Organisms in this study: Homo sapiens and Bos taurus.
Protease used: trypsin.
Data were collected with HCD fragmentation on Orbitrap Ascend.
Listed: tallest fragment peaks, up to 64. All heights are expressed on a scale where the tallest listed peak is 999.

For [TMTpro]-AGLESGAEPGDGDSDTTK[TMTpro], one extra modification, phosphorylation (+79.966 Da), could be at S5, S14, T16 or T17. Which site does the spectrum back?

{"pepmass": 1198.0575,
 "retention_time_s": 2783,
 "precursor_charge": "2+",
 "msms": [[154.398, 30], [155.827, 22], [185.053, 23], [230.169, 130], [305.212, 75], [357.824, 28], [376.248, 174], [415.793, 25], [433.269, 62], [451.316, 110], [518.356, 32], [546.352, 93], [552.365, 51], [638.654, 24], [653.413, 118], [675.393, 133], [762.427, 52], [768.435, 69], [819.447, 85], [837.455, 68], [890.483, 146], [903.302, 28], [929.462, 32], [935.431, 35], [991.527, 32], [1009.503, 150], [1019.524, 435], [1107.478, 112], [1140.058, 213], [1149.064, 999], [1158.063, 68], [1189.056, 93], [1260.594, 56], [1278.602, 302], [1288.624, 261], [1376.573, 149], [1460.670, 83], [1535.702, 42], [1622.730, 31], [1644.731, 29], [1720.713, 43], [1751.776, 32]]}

The observation of y3 at 653.413 and y4 at 768.435 is consistent with S14 and inconsistent with T16. ion(s): y2 at 552.365, y3 at 653.413 and y4 at 768.435 | fits: S14 | does not fit: T17. Modification at S14 explains b8 at 1019.524, b11 at 1288.624 and y10 at 1376.573; modification at S5 does not. Site assignment: S14 ([TMTpro]-AGLESGAEPGDGDS[Phospho]DTTK[TMTpro]).

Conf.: near certain, 99%
Labelled peaks: {"cleaved tag": 305.212, "b1": 376.248, "b2": 433.269, "y1": 451.316, "a3": 518.356, "b3": 546.352, "y2": 552.365, "y3": 653.413, "b4": 675.393, "b5": 762.427, "y4": 768.435, "b6": 819.447, "y5-H3PO4": 837.455, "b7": 890.483, "y5": 935.431, "a8": 991.527, "y7-H3PO4": 1009.503, "b8": 1019.524, "y7": 1107.478, "prec-H3PO4^2+": 1149.064, "prec-H2O^2+": 1189.056, "y10-H3PO4": 1278.602, "b11": 1288.624, "y10": 1376.573, "b13": 1460.670, "y13-H3PO4": 1535.702, "y14-H3PO4": 1622.730, "b15-H3PO4": 1644.731, "y14": 1720.713, "y15-H3PO4": 1751.776}